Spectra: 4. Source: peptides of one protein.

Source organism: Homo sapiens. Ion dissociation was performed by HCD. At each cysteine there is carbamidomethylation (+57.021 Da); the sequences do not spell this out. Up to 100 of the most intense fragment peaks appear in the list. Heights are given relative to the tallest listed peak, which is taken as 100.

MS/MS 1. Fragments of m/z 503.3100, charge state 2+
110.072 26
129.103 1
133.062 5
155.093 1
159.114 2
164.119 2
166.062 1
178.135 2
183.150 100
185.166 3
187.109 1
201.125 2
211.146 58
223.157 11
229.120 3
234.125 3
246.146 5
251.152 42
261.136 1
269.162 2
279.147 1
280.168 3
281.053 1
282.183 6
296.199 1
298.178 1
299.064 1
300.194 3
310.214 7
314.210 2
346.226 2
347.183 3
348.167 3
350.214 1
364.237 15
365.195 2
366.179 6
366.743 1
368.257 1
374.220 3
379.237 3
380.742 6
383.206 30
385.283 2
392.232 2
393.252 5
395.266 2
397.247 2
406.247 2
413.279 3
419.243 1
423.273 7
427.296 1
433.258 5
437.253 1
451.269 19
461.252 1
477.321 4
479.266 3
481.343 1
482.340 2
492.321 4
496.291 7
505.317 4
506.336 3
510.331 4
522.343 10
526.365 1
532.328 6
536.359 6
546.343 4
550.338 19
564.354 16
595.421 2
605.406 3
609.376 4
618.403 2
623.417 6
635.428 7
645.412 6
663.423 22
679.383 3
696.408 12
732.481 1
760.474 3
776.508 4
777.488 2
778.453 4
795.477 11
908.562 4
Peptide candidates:
#1 PLVSLLHLN: 99%
What each peak is:
ion	m/z
y1	133.062
y2	246.146
y3	383.206
y4	496.291
y5	609.376
y6	696.408
y7	795.477
y8	908.562
b2	211.146
b3	310.214
b4	397.247
b5	510.331
b6	623.417
b7	760.474
b7(2+)	380.742
y2-NH3	229.120
y3-H2O	365.195
y3-NH3	366.179
y4-NH3	479.266
y6-NH3	679.383
y7-NH3	778.453
b4-H2O	379.237
b5-H2O	492.321
b6-H2O	605.406
a2	183.150
a5	482.340
a6	595.421
a7	732.481
int(VS-CO)	159.114
int(VS)	187.109
int(SL)	201.125
int(LH-CO)	223.157
int(LH)	251.152
int(LVS-H2O)	282.183
int(SLL-H2O)	296.199
int(LVS)	300.194
int(SLL)	314.210
int(LLH)	364.237
int(LVSL)	413.279
int(SLLH)	451.269
int(LLHL)	477.321
imm. H	110.072

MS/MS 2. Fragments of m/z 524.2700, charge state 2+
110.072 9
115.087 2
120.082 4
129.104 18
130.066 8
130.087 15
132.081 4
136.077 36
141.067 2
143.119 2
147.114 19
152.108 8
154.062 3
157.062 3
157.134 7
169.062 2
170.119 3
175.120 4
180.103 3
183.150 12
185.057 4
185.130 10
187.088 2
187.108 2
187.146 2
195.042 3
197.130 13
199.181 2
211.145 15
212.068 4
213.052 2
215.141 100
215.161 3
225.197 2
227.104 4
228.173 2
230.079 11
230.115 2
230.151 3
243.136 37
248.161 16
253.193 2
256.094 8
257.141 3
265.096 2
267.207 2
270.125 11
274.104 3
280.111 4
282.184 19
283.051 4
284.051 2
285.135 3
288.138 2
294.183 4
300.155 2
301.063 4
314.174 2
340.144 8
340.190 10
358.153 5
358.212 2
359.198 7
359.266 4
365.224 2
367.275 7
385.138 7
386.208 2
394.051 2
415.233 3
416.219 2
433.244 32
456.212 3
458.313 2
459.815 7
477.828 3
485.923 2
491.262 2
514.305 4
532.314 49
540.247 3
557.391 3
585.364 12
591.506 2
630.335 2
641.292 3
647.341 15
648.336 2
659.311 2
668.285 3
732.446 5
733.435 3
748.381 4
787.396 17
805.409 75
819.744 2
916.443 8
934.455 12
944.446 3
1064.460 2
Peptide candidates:
#1 LEGTDVGQTK: 99%
What each peak is:
ion	m/z
y1	147.114
y2	248.161
y4	433.244
y5	532.314
y6	647.341
y8	805.409
y9	934.455
b2	243.136
b3	300.155
y1-H2O	129.104
y1-NH3	130.087
y2-H2O	230.151
y3-H2O	358.212
y3-NH3	359.198
y4-H2O	415.233
y4-NH3	416.219
y5-H2O	514.305
y8-H2O	787.396
y9-H2O	916.443
a2	215.141
int(QT)	230.115
int(GTD-H2O)	256.094
int(GTD)	274.104
int(VGQT)	386.208

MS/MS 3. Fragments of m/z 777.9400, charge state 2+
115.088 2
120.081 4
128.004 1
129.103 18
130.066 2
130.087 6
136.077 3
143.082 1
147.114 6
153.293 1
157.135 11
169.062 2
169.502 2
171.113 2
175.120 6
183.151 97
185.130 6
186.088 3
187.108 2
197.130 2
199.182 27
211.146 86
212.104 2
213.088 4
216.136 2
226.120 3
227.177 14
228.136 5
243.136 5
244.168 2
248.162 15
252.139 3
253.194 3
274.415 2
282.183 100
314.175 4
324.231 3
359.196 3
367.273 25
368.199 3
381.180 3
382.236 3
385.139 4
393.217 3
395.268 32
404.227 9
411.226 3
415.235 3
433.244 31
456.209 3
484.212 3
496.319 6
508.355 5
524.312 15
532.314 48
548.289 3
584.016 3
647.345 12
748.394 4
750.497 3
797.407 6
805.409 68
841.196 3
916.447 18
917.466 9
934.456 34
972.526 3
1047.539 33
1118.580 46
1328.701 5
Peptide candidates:
#1 LIPLALEGTDVGQTK: 90%
What each peak is:
ion	m/z
y1	147.114
y2	248.162
y4	433.244
y5	532.314
y6	647.345
y7	748.394
y8	805.409
y9	934.456
y10	1047.539
y11	1118.580
b2	227.177
b3	324.231
b5	508.355
y1-H2O	129.103
y1-NH3	130.087
y3-NH3	359.196
y4-H2O	415.235
y9-H2O	916.447
a2	199.182
int(LA-CO)	157.135
int(IP-CO)	183.151
int(LA)	185.130
int(GQ)	186.088
int(IP)	211.146
int(LE)	243.136
int(PLA)	282.183
int(ALE)	314.175
int(IPLA)	395.268
int(PLALE)	524.312

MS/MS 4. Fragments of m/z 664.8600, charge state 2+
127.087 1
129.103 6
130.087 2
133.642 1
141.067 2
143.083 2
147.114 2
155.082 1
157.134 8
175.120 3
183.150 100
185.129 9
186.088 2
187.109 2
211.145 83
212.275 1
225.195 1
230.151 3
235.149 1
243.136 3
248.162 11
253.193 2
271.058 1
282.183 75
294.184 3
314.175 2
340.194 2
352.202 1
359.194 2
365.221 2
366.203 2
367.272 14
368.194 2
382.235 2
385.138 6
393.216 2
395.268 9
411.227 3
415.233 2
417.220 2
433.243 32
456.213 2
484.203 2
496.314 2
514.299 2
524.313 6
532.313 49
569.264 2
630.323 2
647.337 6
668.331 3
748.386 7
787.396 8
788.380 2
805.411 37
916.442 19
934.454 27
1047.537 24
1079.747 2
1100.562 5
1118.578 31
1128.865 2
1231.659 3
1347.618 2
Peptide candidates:
#1 PLALEGTDVGQTK: 99%
What each peak is:
ion	m/z
y1	147.114
y2	248.162
y4	433.243
y5	532.313
y6	647.337
y7	748.386
y8	805.411
y9	934.454
y10	1047.537
y11	1118.578
y12	1231.659
b2	211.145
b3	282.183
b4	395.268
b5	524.313
y1-H2O	129.103
y1-NH3	130.087
y2-H2O	230.151
y3-NH3	359.194
y4-H2O	415.233
y5-H2O	514.299
y8-H2O	787.396
y8-NH3	788.380
y9-H2O	916.442
y11-H2O	1100.562
a2	183.150
a4	367.272
a5	496.314
int(LA-CO)	157.134
int(LA)	185.129
int(GQ)	186.088
int(LE)	243.136
int(ALE)	314.175

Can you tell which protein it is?
Protein unc-45 homolog A (UNC45A, Q9H3U1).

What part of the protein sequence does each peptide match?
LIPLALEGTDVGQTK (693-707), PLALEGTDVGQTK (695-707), LEGTDVGQTK (698-707), PLVSLLHLN (736-744).

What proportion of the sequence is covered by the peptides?
3% of the protein: 24 of 944 residues.